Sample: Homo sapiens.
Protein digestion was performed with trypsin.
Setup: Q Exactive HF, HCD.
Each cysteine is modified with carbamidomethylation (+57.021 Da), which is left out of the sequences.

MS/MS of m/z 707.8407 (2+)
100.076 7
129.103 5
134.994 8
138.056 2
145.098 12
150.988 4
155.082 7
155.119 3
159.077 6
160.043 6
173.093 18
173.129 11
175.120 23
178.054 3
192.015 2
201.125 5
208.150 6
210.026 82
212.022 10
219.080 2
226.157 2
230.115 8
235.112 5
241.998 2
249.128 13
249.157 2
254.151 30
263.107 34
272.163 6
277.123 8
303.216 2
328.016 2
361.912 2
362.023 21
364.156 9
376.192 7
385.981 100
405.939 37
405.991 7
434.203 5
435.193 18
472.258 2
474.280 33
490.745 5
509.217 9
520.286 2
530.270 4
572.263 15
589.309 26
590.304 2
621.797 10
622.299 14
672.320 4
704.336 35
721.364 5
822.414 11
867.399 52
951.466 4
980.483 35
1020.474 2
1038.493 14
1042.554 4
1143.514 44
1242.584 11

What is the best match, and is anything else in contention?
1. ATVM[+31.9898]LYDDGNKR	strong

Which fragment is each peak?
a2 at 145.098, b2-H2O at 155.082, b2 at 173.093, int. TV-CO at 173.129, y1 at 175.120, int. TV at 201.125, int. VM[+31.9898]-CO at 235.112, int. M[+31.9898]L-CO at 249.128, b3-H2O at 254.151, int. VM[+31.9898] at 263.107, b3 at 272.163, int. M[+31.9898]L at 277.123, y2 at 303.216, int. TVM[+31.9898] at 364.156, int. VM[+31.9898]L at 376.192, y7 2+ at 434.203, b4 at 435.193, y4 at 474.280, y8 2+ at 490.745, b5-H2O at 530.270, y9 2+ at 572.263, y5 at 589.309, y10 2+ at 621.797, y10 2+ isotope at 622.299, y11 2+ at 672.320, y6 at 704.336, y7 at 867.399, y8 at 980.483, y9 at 1143.514, y10 at 1242.584

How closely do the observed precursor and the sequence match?
The error is +7.8 ppm relative to the theoretical m/z of 707.8352.

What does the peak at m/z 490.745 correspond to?
Ion: y8 2+. m/z: 490.745. Corresponds to the last 8 residues (LYDDGNKR), charge 2+.

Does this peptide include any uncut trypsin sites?
n = 1; after K11.

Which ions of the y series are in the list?
y1, y2, y4, y5, y6, y7, y8, y9, y10 and y11.